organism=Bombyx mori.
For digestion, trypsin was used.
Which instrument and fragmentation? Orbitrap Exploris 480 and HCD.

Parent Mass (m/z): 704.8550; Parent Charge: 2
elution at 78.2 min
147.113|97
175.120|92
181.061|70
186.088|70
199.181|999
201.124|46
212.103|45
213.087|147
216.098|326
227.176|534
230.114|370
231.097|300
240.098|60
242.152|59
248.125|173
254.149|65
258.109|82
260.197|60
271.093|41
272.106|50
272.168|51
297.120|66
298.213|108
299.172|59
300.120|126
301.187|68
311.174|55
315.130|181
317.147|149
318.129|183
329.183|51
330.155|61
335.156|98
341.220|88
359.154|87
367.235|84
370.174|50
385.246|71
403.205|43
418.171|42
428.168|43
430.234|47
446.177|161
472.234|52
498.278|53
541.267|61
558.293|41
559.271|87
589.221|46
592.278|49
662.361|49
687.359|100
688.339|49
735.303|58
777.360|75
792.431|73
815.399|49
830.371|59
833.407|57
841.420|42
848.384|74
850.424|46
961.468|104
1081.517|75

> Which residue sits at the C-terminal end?
Threonine (T)

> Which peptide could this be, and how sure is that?
1) LIASMSTEQLSQT, probability 99%

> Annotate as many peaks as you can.
199.181 is a2 | 201.124 is LS internal | 216.098 is SQ internal | 227.176 is b2 | 230.114 is y2-18 | 231.097 is y2-17 | 240.098 is EQ-18 internal | 242.152 is QL internal | 248.125 is y2 | 258.109 is EQ internal | 298.213 is b3 | 311.174 is QLS-18 internal | 317.147 is y3-18 | 318.129 is y3-17 | 329.183 is QLS internal | 335.156 is y3 | 359.154 is TEQ internal | 367.235 is b4-18 | 385.246 is b4 | 430.234 is y4-18 | 498.278 is b5-18 | 558.293 is y5-18 | 559.271 is y5-17 | 815.399 is b8-18 | 833.407 is b8 | 961.468 is b9

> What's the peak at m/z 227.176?
The peak at m/z 227.176 is the ion b2, which here means the first 2 residues (LI), charge 1+.

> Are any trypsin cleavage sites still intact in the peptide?
Missed sites: 0.